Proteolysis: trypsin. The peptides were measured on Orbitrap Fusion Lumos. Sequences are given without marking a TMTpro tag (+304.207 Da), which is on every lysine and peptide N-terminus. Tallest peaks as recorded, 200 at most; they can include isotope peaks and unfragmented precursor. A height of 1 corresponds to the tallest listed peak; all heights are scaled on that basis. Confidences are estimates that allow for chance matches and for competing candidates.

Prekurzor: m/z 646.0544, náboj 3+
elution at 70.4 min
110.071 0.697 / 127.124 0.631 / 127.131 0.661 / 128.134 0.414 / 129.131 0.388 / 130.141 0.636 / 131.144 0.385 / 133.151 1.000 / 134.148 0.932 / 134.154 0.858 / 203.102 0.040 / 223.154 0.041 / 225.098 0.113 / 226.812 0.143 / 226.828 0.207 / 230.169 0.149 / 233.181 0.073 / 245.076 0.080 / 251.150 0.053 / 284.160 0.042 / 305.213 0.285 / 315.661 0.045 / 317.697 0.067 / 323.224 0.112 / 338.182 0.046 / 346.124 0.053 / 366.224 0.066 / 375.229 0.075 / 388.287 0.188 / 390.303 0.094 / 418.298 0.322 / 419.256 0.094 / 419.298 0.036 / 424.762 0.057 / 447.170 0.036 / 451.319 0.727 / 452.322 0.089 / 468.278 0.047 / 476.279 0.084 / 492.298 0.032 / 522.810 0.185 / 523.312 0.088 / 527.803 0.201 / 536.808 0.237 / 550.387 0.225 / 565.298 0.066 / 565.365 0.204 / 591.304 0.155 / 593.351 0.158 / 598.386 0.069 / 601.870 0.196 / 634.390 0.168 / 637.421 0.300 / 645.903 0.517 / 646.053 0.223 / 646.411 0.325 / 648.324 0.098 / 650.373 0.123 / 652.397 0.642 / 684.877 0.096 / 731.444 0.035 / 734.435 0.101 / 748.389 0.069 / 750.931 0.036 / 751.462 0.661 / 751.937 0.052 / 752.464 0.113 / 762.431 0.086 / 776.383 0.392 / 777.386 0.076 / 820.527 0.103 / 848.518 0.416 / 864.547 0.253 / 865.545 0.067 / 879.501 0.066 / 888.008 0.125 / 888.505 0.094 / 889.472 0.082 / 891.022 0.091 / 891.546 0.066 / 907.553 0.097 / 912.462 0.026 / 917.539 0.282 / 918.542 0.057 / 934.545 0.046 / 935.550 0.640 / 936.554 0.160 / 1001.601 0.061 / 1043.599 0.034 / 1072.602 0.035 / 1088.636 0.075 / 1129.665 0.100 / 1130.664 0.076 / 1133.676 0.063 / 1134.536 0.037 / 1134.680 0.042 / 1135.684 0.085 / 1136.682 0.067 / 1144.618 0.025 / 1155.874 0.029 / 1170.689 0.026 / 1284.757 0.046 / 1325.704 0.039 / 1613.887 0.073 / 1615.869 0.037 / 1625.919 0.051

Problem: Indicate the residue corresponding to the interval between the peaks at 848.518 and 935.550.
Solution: It works out to 87.032, which fits serine (S) (residue mass 87.032).

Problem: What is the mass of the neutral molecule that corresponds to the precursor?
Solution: 1935.141 Da; that is (m/z − 1.00728) times 3.

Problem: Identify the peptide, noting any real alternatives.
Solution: IFSPVSHLNSVK
Assignment confidence: 99%

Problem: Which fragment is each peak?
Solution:
ion	m/z
tag reporter	133.151
tag reporter	134.148
tag reporter	134.154
y1+	451.319
H immonium	110.071
tag reporter	127.131
y4+	751.462
b3+	652.397
b6+	935.550
tag reporter	130.141
tag reporter	127.124
b5+	848.518
tag reporter	128.134
tag reporter	129.131
tag reporter	131.144
b1+	418.298
y3+	637.421
intact tag	305.213
b6-H2O+	917.539
y5+	864.547
b7++	536.808
y2+	550.387
prec+++	646.053
b2+	565.365
b7-H2O++	527.803
b3-H2O+	634.390
b6+ iso1	936.554
b8++	593.351
b9++	650.373
internal-SH	225.098
y4+ iso1	752.464
a5+	820.527
y4-NH3+	734.435
a6+	907.553
b10-H2O++	684.877
a1+	390.303
y1+ iso1	452.322
y7+	1088.636
y5+ iso1	865.545
y6+	1001.601
b6-H2O+ iso1	918.542
internal-HL	251.150
internal-SHL	338.182
y9+	1284.757
internal-SPV	284.160
internal-HL-CO	223.154
y11-H2O++	750.931
b1+ iso1	419.298
b4-H2O+	731.444
b7+	1072.602
y6-H2O++	492.298
Probable second peptide in the scan: NGDGQITTEDELFGNQGDKFK (5+, m/z 645.94): b2+ 476.279, b3+ 591.304, y2+ 598.386, b4+ 648.324, b5+ 776.383, b6+ 889.472